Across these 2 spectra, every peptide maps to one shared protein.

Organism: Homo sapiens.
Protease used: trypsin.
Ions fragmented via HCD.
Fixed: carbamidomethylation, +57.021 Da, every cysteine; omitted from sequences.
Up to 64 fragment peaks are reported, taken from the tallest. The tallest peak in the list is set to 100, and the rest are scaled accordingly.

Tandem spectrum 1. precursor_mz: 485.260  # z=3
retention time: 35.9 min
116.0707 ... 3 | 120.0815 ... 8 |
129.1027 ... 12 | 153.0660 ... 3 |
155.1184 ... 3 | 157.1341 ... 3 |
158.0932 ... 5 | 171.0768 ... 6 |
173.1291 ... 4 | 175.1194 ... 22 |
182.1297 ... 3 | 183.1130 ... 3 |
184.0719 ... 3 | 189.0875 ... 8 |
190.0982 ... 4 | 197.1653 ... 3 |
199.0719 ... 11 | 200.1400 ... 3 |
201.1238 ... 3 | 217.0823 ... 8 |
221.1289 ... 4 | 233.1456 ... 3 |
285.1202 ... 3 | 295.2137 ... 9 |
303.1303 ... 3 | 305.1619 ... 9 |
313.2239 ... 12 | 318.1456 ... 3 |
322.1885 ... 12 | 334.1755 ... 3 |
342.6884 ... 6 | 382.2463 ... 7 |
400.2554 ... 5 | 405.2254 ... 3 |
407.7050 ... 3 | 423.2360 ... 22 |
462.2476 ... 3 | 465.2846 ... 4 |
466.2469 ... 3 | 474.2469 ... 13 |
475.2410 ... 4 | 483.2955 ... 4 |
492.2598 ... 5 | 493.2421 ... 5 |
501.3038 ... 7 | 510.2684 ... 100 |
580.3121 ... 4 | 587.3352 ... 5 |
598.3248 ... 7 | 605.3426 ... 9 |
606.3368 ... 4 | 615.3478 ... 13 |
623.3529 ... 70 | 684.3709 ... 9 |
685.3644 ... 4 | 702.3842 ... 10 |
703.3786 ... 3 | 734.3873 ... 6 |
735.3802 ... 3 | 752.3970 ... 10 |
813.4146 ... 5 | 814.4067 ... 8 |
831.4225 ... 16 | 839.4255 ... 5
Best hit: KAISTNSELSTFR
Confidence in the match: 99%
Explained peaks: 120.0815 is imm F | 158.0932 is y1-NH3 | 171.0768 is internal ST-H2O | 173.1291 is internal IS-CO | 175.1194 is y1 | 182.1297 is b2-H2O | 183.1130 is b2-NH3 | 189.0875 is internal ST | 199.0719 is internal SE-H2O | 200.1400 is b2 | 201.1238 is internal IS | 217.0823 is internal SE | 285.1202 is internal STN-H2O | 295.2137 is b3-H2O | 303.1303 is internal STN | 305.1619 is y2-NH3 | 313.2239 is b3 | 322.1885 is y2 | 342.6884 is b7-H2O++ | 382.2463 is b4-H2O | 400.2554 is b4 | 405.2254 is y3-H2O | 407.7050 is b8-NH3++ | 423.2360 is y3 | 483.2955 is b5-H2O | 492.2598 is y4-H2O | 493.2421 is y4-NH3 | 501.3038 is b5 | 510.2684 is y4 | 598.3248 is b6-NH3 | 605.3426 is y5-H2O | 615.3478 is b6 | 623.3529 is y5 | 684.3709 is b7-H2O | 702.3842 is b7 | 734.3873 is y6-H2O | 752.3970 is y6 | 813.4146 is b8-H2O | 831.4225 is b8 | 839.4255 is y7

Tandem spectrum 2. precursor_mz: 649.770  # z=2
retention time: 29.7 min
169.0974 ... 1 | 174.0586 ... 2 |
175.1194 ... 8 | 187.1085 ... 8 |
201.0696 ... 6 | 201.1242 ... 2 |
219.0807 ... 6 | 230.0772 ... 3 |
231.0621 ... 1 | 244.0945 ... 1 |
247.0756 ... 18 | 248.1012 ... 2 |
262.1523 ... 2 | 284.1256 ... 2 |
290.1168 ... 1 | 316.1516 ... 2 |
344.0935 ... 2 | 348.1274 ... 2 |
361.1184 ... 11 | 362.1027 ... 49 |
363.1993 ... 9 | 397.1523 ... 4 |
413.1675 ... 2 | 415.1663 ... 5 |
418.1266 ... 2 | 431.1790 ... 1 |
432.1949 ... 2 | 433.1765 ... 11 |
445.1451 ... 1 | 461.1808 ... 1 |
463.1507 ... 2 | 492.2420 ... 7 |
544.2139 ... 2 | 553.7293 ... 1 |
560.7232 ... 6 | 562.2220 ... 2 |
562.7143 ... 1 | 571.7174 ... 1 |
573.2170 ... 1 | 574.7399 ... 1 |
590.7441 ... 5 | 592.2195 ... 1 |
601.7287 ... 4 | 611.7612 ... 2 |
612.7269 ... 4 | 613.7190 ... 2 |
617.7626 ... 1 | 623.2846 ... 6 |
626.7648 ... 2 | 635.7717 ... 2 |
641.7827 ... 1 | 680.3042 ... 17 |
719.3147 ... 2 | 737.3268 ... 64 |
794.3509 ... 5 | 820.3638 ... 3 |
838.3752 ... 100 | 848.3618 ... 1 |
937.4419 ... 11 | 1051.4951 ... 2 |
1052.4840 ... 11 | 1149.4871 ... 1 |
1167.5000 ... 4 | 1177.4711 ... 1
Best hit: MDN[+0.9840]VTGGMETSR
Confidence in the match: 99%
Explained peaks: 175.1194 is y1 | 201.1242 is internal VT | 219.0807 is a2 | 231.0621 is internal DN[+0.9840] | 247.0756 is b2 | 262.1523 is y2 | 316.1516 is internal N[+0.9840]VT | 344.0935 is b3-H2O | 362.1027 is b3 | 363.1993 is y3 | 431.1790 is internal DN[+0.9840]VT | 492.2420 is y4 | 544.2139 is b5-H2O | 562.2220 is b5 | 623.2846 is y5 | 680.3042 is y6 | 719.3147 is y7-H2O | 737.3268 is y7 | 820.3638 is y8-H2O | 838.3752 is y8 | 937.4419 is y9 | 1149.4871 is y11-H2O | 1167.5000 is y11

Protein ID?
Collectin-12 (COLEC12, Q5KU26).

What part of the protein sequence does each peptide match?
MDNVTGGMETSR (65-76), KAISTNSELSTFR (100-112).

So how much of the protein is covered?
25 of the 742 residues, or 3%.